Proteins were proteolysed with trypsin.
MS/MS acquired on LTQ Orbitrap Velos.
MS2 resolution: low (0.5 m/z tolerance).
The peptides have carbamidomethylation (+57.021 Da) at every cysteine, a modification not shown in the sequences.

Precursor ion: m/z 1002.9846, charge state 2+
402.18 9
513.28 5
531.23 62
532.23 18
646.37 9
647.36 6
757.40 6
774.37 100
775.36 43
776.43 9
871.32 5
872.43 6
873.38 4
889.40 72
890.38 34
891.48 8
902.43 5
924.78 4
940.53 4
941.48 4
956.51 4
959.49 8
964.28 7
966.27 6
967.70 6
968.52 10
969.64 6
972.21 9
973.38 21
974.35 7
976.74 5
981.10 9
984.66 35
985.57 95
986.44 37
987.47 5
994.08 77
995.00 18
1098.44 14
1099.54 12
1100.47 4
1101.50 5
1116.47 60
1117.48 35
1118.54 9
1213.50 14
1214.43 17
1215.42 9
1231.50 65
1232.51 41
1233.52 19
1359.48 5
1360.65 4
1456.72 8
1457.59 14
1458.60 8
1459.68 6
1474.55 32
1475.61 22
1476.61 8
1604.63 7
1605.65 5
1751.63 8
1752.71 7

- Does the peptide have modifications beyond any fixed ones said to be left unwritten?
  No, none to report.

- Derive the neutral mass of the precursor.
  (m/z − 1.00728) × 2 = 2003.955 Da.

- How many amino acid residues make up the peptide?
  The peptide has 18 residues.

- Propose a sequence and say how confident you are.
  RPFAGNTGTVDDKDEVQR
Estimated confidence: 0.99
Other candidates: none found

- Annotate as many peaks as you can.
  y3	402.18
y4	531.23
y5	646.37
y6	774.37
y7	889.40
y15	1604.63
y16	1751.63
b9	902.43
b11	1116.47
b12	1231.50
b13	1359.48
b14	1474.55
y4-H2O	513.28
y6-NH3	757.40
y7-H2O	871.32
y7-NH3	872.43
b11-H2O	1098.44
b12-H2O	1213.50
b12-NH3	1214.43
b14-H2O	1456.72
b14-NH3	1457.59
a10	973.38
parent-H2O++	994.08
y4 M+1	532.23
y6 M+1	775.36
y7-NH3 M+1	873.38
y7 M+1	890.38
b11-H2O M+1	1099.54
b11 M+1	1117.48
b12-NH3 M+1	1215.42
b12 M+1	1232.51
b13 M+1	1360.65
b14 M+1	1475.61
y15 M+1	1605.65
y16 M+1	1752.71

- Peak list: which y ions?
  y3, y4, y5, y6, y7, y15 and y16.

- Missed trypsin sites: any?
  1, located after K13.

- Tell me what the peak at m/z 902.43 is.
  Ion b9 is the peak at m/z 902.43: the first 9 residues (RPFAGNTGT), charge 1+.